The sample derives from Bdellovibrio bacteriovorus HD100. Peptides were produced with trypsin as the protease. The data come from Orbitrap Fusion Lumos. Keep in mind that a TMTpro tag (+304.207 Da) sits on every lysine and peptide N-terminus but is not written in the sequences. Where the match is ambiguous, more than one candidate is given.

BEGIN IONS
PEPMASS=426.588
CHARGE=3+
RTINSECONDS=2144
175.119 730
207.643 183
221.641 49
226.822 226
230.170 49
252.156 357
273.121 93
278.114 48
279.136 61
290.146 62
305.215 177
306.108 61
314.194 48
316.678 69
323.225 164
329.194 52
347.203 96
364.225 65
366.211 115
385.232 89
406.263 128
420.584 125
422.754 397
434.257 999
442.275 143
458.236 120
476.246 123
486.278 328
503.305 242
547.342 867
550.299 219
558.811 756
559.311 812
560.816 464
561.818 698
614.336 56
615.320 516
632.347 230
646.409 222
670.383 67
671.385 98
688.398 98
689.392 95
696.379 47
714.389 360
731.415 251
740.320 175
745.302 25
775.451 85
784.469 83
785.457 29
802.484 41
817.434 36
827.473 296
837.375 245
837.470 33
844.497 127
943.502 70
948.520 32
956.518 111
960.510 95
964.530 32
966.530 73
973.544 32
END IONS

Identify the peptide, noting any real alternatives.
EIVETARR, 99%

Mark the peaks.
434.257 = b1, 547.342 = b2, 175.119 = y1, 615.320 = y5-NH3, 422.754 = y7++, 714.389 = y6-NH3, 252.156 = y4++, 486.278 = y4-NH3, 827.473 = y7-NH3, 731.415 = y6, 503.305 = y4, 632.347 = y5, 646.409 = b3, 305.215 = tag ion, 406.263 = a1, 844.497 = y7, 420.584 = prec-H2O+++, 458.236 = int. ETAR, 366.211 = y6++, 385.232 = y3-NH3, 775.451 = b4, 316.678 = y5++, 614.336 = y5-H2O, 329.194 = int. TAR, 314.194 = y2-NH3

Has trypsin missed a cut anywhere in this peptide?
1; cleavage was missed after R7.

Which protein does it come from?
Small ribosomal subunit protein uS10 (rpsJ, Q6MJ14), residues 24 to 31.

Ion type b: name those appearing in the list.
b1, b2, b3 and b4.

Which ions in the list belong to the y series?
y1, y4, y5, y6 and y7.